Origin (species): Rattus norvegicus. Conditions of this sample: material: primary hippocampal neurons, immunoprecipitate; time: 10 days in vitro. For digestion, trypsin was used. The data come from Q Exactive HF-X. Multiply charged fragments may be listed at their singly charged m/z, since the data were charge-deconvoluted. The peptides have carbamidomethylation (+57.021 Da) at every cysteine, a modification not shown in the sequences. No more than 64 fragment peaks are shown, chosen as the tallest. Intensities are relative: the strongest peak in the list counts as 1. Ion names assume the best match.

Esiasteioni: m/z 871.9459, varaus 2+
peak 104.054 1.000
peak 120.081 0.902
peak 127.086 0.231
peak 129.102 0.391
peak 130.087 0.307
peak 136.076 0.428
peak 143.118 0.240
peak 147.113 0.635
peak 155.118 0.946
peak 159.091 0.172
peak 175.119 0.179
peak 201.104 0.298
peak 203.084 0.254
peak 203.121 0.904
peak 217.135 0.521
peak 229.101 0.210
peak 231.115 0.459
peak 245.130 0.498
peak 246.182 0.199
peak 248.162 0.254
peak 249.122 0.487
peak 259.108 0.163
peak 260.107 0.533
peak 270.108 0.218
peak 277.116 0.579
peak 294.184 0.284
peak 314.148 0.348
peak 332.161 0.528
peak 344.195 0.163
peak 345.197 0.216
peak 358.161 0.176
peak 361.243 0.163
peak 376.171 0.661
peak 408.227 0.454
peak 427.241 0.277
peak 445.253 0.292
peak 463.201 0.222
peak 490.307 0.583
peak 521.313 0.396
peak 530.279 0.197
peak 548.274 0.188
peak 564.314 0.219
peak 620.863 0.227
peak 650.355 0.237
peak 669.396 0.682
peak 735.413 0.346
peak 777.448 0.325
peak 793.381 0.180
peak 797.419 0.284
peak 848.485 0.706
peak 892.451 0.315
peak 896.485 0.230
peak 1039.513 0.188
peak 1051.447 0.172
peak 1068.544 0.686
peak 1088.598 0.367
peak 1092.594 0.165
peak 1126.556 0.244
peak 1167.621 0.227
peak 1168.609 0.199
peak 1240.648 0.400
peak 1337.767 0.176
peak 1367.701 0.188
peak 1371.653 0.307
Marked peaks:
104.05: immonium M
120.08: immonium F
129.10: y1-H2O
130.09: y1-NH3
147.11: y1
201.10: a2
229.10: b2
294.18: y2
332.16: int(PFS)
358.16: b3-H2O
376.17: b3
408.23: y3
463.20: b4
521.31: y4
650.36: y5
797.42: y6
896.49: y7
1068.54: y9
1167.62: y10
1367.70: y12
Peptide call: MPFSLVGDVFELNFK
Confidence in the match: 99%
Modified residues: none
Theoretical neutral mass: 1741.8749 Da
From protein: Dolichyl-diphosphooligosaccharide--protein glycosyltransferase subunit 2 (Rpn2, P25235)
Position in protein: 323-337
Taxon: Rattus norvegicus
Neutral mass: 1741.877 Da
Residues whose order the peaks leave open: M1-P2, G7-D8